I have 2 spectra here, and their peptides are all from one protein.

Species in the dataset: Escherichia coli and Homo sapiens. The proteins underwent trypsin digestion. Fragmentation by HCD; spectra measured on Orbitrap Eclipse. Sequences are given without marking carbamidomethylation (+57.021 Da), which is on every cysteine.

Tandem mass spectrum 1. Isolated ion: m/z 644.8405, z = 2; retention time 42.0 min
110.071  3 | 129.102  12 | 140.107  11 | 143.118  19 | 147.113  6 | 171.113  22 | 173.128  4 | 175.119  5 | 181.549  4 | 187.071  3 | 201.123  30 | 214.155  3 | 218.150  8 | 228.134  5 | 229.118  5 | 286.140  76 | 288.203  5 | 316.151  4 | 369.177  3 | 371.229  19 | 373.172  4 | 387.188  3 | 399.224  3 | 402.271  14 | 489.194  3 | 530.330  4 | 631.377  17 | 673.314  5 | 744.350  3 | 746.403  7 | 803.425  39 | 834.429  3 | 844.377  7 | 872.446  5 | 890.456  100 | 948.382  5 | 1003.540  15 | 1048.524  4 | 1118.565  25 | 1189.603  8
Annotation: 147.113: y1, 218.150: y2, 402.271: y3, 530.330: y4, 631.377: y5, 746.403: y6, 803.425: y7, 890.456: y8, 1003.540: y9, 1118.565: y10, 1189.603: y11, 171.113: b2, 286.140: b3, 399.224: b4, 129.102: y1-H2O, 201.123: y2-NH3, 872.446: y8-H2O, 143.118: a2, 371.229: a4, 187.071: int. AD, 229.118: int. DI, 316.151: int. DIS, 373.172: int. DISG, 387.188: int. ADIS
Peptide call: VADISGDTQK(+56.03)AK [highly likely]

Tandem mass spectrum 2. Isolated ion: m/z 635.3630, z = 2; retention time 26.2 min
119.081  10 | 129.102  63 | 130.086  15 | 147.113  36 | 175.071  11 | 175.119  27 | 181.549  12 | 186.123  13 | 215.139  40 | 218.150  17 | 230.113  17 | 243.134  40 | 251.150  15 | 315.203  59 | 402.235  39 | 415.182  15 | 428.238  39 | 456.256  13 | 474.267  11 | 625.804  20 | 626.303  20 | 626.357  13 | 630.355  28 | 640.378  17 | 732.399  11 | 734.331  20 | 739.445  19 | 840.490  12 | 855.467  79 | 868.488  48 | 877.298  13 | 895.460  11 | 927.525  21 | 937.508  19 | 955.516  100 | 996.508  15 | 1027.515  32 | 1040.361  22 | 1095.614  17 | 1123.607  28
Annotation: 147.113: y1, 218.150: y2, 315.203: y3, 402.235: y4, 456.256: b4, 640.378: b5, 739.445: b6, 868.488: b7, 955.516: b8, 1123.607: b10, 129.102: y1-H2O, 130.086: y1-NH3, 937.508: b8-H2O, 840.490: a7, 927.525: a8, 1095.614: a10, 626.357: precursor-H2O++
Peptide call: ARVEK(+56.03)VESPAK [highly likely]

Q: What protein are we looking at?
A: Staphylococcal nuclease domain-containing protein 1 (SND1, Q7KZF4, Homo sapiens).

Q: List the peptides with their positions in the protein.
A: VADISGDTQKAK (504-515), ARVEKVESPAK (748-758).

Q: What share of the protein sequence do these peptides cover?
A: Coverage 3% (23/910 residues).